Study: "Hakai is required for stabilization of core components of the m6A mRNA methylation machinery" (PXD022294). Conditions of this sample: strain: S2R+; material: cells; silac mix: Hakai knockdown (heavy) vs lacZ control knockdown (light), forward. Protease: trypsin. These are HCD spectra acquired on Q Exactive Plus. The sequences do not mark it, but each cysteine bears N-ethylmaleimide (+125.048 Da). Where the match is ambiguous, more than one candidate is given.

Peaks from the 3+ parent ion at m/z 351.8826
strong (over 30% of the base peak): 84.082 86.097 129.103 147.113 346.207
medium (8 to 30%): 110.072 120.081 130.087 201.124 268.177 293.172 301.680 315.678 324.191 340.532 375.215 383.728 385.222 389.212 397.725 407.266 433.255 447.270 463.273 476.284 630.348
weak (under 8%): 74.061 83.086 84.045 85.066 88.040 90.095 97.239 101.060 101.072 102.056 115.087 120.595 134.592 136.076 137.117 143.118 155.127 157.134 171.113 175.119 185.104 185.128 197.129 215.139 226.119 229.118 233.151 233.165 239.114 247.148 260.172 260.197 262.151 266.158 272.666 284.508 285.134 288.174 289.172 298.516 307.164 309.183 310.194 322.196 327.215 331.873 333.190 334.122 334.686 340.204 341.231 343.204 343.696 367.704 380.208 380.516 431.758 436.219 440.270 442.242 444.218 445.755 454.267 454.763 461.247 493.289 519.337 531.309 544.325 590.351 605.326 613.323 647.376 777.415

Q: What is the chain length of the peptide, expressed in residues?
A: 8 residues in total.

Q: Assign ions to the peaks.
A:
147.113  y1 +K
74.061  y1^2
260.197  y2 +I
407.266  y3 +F
544.325  y4 +H
272.666  y4^2
385.222  y6^2 +PQ
463.273  y7^2 +R
309.183  y7^3
647.376  b5
324.191  b5^2
397.725  b6^2 +F
454.267  b7^2 +I
129.103  y1-H2O
130.087  y1-NH3
454.763  y7-NH3^2
268.177  b2-NH3
134.592  b2-NH3^2
493.289  b4-NH3
247.148  b4-NH3^2
630.348  b5-NH3
315.678  b5-NH3^2
777.415  b6-NH3
389.212  b6-NH3^2
445.755  b7-NH3^2
346.207  precursor-NH3^3
226.119  PQ internal
285.134  HF internal
84.045  immonium Q-NH3
84.082  immonium K-NH3
86.097  immonium L/I
101.072  immonium Q
110.072  immonium H
120.081  immonium F

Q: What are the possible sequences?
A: KRPQHFIK, 0.99